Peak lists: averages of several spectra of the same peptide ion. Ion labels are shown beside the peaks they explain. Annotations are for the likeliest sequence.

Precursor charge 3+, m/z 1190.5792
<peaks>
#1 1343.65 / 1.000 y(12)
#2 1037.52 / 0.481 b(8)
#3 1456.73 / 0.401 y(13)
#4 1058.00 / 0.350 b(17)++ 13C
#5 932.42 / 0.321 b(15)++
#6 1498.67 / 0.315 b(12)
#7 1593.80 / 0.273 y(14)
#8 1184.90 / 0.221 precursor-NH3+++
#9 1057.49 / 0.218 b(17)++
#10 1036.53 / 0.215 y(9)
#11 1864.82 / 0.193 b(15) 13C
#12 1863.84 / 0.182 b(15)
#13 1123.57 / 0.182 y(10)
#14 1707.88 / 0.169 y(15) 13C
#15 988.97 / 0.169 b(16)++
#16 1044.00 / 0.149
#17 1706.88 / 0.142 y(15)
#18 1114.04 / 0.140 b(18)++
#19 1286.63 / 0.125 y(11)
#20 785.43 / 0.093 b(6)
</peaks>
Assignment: SLREWLHDSQMDLHDIHIGYSSGIFSLQER (confidence 0.90)
Modifications: none | Explained intensity: 97% | Organism: Escherichia coli | Order not shown by the fragments: S1-L6, H7-D8, S9-D12, L13-D15, S22-R30

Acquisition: Derived from Escherichia coli. Fragment ions were generated by HCD.